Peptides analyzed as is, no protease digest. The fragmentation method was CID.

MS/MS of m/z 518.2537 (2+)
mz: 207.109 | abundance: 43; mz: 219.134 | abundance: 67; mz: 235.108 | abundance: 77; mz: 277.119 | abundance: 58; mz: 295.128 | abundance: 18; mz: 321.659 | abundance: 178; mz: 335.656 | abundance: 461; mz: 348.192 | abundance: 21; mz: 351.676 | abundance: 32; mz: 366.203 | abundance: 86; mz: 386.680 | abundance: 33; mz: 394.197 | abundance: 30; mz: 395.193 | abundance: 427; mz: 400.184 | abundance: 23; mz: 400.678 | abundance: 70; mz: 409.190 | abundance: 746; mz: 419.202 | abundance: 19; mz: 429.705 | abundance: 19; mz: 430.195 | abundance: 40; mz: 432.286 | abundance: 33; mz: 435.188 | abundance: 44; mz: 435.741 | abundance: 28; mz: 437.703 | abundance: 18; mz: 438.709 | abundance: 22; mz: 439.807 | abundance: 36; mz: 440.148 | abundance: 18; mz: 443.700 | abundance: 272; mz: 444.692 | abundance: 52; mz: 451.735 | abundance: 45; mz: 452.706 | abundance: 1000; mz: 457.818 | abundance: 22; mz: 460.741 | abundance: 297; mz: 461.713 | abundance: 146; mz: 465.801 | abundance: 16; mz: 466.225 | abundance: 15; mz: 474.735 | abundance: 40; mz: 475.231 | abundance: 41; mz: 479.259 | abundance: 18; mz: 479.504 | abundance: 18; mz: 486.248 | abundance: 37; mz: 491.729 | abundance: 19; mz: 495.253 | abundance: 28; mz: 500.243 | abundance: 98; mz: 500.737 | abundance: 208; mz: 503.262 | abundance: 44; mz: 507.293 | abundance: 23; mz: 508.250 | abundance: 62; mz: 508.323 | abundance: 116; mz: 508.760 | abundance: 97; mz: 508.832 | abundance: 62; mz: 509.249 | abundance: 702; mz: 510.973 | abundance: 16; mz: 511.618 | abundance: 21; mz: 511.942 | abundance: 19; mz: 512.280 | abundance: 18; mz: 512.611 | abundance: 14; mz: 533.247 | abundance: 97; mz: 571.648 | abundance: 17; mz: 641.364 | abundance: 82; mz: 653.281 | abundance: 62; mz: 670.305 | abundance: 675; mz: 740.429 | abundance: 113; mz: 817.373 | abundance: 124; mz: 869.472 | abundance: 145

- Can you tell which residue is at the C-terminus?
  L/I, leucine or isoleucine.

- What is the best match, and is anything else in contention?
  DRFNHFSL (0.99)

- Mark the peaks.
  219.134	y2+
235.108	int(FS)
335.656	b5++
348.192	y3-H2O+
366.203	y3+
400.184	b6-H2O++
400.678	b6-NH3++
409.190	b6++
419.202	b3+
443.700	b7-H2O++
451.735	y7-H2O++
452.706	b7++
460.741	y7++
503.262	y4+
509.249	parent-H2O++
533.247	b4+
653.281	b5-NH3+
670.305	b5+
817.373	b6+